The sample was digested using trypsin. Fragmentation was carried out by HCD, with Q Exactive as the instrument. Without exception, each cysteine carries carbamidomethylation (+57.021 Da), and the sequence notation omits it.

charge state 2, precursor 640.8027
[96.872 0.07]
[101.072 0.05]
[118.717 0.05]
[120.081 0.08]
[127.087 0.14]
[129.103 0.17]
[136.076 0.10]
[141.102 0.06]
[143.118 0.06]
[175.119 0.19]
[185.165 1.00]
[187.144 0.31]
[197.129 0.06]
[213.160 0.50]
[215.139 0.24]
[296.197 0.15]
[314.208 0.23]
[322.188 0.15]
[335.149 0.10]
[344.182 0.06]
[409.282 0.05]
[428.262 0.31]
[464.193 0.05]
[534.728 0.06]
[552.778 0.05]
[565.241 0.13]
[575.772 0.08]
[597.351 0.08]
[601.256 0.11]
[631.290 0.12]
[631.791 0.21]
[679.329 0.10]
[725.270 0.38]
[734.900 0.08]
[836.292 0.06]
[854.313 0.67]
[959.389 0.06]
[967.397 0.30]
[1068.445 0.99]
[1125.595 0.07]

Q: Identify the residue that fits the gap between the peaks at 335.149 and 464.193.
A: The gap amounts to 129.044; the matching residue is glutamate (E) at residue mass 129.043.

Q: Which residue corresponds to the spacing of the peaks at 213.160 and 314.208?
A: The gap equals 101.048 and corresponds to threonine (T), which has a residue mass of 101.048.

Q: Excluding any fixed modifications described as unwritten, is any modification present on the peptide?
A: No modification to report.

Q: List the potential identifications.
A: VITLECTECR
Probability correct: 0.99
Other contenders: none found

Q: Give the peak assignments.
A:
ion	m/z
y1	175.12
a2	185.17
internal-IT-CO	187.14
internal-IT-H2O	197.13
b2	213.16
internal-IT	215.14
b3-H2O	296.20
b3	314.21
y2	335.15
internal-TLE	344.18
b4-H2O	409.28
y3	464.19
y8++	534.73
y4	565.24
p-H2O++	631.79
y5	725.27
y6	854.31
y7	967.40
y8	1068.45

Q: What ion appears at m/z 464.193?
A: What appears at m/z 464.193 is y3, namely the last 3 residues (ECR), charge 1+.

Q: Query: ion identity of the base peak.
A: The ion a2 gives the peak at m/z 185.165; it corresponds to the first 2 residues (VI), charge 1+, minus CO.